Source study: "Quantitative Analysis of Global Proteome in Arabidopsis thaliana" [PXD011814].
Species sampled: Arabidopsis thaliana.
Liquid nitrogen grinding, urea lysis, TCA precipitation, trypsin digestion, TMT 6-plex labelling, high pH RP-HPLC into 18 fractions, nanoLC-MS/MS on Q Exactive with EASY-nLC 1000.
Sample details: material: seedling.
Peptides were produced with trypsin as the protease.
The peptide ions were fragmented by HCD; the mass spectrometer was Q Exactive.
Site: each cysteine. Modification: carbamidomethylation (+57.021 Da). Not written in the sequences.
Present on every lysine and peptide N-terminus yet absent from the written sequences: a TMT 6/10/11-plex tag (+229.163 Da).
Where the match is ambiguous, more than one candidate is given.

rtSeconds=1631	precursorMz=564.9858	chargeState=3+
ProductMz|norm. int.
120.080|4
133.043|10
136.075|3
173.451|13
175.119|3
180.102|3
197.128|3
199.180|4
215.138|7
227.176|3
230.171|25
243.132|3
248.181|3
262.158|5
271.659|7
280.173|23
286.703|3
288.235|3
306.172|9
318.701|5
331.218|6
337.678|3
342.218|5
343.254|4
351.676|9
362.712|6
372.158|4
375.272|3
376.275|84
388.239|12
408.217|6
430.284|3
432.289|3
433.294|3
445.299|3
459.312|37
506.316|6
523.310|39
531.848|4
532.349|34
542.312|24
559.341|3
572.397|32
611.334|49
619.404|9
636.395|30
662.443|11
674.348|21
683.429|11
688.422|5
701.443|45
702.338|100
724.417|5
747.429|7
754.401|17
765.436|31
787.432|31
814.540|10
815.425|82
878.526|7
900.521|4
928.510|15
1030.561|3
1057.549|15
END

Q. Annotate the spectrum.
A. 376.275 [y1 +K], 523.310 [y2 +M(ox)], 262.158 [y2++], 636.395 [y3 +L], 318.701 [y3++], 765.436 [y4 +E], 878.526 [y5 +I], 331.218 [b1 +T], 388.239 [b2 +G], 542.312 [b4 +PG], 702.338 [b5 +C], 815.425 [b6 +L], 928.510 [b7 +I], 1057.549 [b8 +E], 459.312 [y2-CH4SO], 572.397 [y3-CH4SO], 286.703 [y3-CH4SO++], 701.443 [y4-CH4SO], 747.429 [y4-H2O], 674.348 [a5], 787.432 [a6], 900.521 [a7], 199.180 [internal-LI-CO], 215.138 [internal-IE-CO], 227.176 [internal-LI], 243.132 [internal-IE], 133.043 [imm(C(cam))], 230.171 [whole tag]

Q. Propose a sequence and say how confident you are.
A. TGPGCLIELM(ox)K [99%]

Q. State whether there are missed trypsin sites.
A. None present.

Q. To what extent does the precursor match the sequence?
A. The expected m/z is 564.9858, making the error 0.0 ppm.

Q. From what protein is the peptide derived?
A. Leucine aminopeptidase 2, chloroplastic (LAP2, Q944P7), residues 364 to 374 (not unique: other genes encoding it, 2).

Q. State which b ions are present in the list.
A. b1, b2, b4, b5, b6, b7 and b8.